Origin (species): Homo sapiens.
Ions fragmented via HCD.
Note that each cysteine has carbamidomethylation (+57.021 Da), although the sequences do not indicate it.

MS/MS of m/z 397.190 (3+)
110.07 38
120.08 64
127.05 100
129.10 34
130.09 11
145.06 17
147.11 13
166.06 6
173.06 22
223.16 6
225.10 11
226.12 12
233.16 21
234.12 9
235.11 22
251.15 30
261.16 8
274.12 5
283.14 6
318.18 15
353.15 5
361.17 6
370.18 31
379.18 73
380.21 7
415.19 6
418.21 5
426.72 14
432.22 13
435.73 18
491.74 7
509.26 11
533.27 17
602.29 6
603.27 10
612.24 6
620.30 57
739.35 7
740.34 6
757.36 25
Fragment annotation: 147.11 = y1, 261.16 = y2, 318.18 = y3, 432.22 = y4, 533.27 = y5, 620.30 = y6, 757.36 = y7, 379.18 = y7²⁺, 435.73 = y8²⁺, 509.26 = y9²⁺, 173.06 = b2, 129.10 = y1-H2O, 130.09 = y1-NH3, 602.29 = y6-H2O, 603.27 = y6-NH3, 739.35 = y7-H2O, 370.18 = y7-H2O²⁺, 426.72 = y8-H2O²⁺, 415.19 = b4-H2O, 740.34 = b7-H2O, 145.06 = a2, 223.16 = internal LH-CO, 225.10 = internal HS, 251.15 = internal LH, 110.07 = immonium H, 120.08 = immonium F
Peptide: GDFLHSTNGNK
Conf.: near certain
Molecular formula: C50H76N16O18
Monoisotopic mass: 1188.5523 Da
Explained intensity: 72%
Bond coverage: 9 of 10
Observed mass: 1188.548 Da
Residues whose order the peaks leave open: G1-D2